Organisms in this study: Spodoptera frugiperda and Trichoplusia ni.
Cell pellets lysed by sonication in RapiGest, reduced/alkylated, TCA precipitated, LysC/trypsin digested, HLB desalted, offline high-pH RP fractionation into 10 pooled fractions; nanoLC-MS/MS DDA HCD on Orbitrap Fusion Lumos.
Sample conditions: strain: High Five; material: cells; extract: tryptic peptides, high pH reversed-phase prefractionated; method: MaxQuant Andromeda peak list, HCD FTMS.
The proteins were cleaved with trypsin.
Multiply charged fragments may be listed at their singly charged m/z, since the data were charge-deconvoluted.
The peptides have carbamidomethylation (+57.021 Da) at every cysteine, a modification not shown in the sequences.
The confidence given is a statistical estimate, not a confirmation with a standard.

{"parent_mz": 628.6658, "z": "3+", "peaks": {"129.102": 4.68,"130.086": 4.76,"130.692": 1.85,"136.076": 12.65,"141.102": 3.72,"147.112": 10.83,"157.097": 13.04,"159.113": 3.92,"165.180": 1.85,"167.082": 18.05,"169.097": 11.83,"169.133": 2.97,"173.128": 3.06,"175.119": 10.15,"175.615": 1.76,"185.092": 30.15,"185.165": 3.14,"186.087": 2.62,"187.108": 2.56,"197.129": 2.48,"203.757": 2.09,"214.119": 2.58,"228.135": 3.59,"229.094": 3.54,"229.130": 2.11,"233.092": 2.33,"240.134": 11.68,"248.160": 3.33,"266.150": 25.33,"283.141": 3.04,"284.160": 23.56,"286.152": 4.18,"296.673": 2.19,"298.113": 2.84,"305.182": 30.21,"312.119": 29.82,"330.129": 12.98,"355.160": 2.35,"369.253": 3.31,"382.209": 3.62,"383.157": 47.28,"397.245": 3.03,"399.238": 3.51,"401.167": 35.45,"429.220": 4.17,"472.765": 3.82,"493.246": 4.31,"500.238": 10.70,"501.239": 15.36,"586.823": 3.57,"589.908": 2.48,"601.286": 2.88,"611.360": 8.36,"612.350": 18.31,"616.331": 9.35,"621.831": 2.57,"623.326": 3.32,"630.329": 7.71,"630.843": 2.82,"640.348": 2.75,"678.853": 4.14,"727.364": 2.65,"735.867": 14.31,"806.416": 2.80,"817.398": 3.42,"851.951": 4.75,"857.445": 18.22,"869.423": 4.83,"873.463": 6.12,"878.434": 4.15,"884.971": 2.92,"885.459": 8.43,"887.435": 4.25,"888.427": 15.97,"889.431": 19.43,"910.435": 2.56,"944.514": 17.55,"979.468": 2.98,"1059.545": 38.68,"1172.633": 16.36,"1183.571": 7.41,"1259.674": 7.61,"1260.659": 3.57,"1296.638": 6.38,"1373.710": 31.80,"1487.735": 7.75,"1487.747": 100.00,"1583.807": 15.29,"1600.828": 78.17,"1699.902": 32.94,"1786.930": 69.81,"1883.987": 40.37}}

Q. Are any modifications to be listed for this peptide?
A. None to report.

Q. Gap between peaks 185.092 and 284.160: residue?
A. Spacing 99.068 -> valine (V), residue mass 99.068.

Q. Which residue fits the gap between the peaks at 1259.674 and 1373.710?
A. The separation is 114.036, consistent with asparagine (N) at residue mass 114.043.

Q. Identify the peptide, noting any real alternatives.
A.
- PSVINNSIDATRPVDGTK [confident]

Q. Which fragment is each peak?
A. y1-H2O 129.102, y1-NH3 130.086, y1 147.112, a2 157.097, internal SV-CO 159.113, b2-H2O 167.082, internal SV-H2O 169.097, internal PV-CO 169.133, b2 185.092, internal SV 187.108, internal PV 197.129, internal IN 228.135, internal NN 229.094, y2 248.160, b3-H2O 266.150, b3 284.160, y3 305.182, a4 369.253, b4 397.245, y9++ 472.765, y11++ 586.823, y6 616.331, y12-NH3++ 621.831, y12++ 630.329, y13-NH3++ 678.853, y14-NH3++ 735.867, y8 873.463, y17-H2O++ 884.971, y17-NH3++ 885.459, y9 944.514, y10 1059.545, y11 1172.633, y12 1259.674, y13 1373.710, y14 1487.747, y15-NH3 1583.807, y15 1600.828, y16 1699.902, y17 1786.930, prec 1883.987

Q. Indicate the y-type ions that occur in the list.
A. y1, y2, y3, y6, y8, y9, y10, y11, y12, y13, y14, y15, y16 and y17.